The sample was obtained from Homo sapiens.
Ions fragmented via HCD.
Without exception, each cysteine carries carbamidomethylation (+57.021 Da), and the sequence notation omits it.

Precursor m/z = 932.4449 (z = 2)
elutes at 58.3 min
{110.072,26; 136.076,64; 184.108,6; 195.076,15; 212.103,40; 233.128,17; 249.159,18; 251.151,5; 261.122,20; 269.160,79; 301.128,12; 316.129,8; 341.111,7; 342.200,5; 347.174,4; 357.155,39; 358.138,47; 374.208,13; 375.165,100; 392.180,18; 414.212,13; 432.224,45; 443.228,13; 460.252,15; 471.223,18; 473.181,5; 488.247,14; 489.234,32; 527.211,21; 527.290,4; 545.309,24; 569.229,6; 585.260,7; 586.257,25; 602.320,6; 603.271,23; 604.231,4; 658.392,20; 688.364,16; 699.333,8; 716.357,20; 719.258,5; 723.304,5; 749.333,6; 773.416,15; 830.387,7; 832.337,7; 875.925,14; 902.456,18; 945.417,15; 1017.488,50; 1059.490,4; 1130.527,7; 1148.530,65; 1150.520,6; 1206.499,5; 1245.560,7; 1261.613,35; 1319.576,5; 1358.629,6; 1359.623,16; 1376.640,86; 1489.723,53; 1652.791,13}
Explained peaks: {"269.160": "y2", "432.224": "y3", "545.309": "y4", "658.392": "y5", "773.416": "y6", "902.456": "y7", "1017.488": "y8", "1148.530": "y9", "1261.613": "y10", "1376.640": "y11", "1489.723": "y12", "1652.791": "y13", "212.103": "b2", "375.165": "b3", "488.247": "b4", "603.271": "b5", "716.357": "b6", "1206.499": "b10", "1319.576": "b11", "251.151": "y2-H2O", "414.212": "y3-H2O", "1130.527": "y9-H2O", "1358.629": "y11-H2O", "195.076": "b2-NH3", "357.155": "b3-H2O", "358.138": "b3-NH3", "471.223": "b4-NH3", "585.260": "b5-H2O", "586.257": "b5-NH3", "699.333": "b6-NH3", "184.108": "a2", "347.174": "a3", "460.252": "a4", "688.364": "a6", "233.128": "internal PY-CO", "261.122": "internal PY", "301.128": "internal YH", "342.200": "internal LDL", "374.208": "internal PYL", "392.180": "internal YLD", "489.234": "internal PYLD", "602.320": "internal PYLDL", "110.072": "imm H", "136.076": "imm Y"}
Ranking:
  NPYLDLMDEDILYHL [0.99]
Mods: none
Calculated mass: 1862.8761 Da
Explained intensity: 87%
Cleavages seen: 12 of 14
Source protein: Uridine phosphorylase 2 (UPP2, O95045)
Residues: 29-43
Taxon: Homo sapiens
Residues whose order the peaks leave open: N1-P2, H14-L15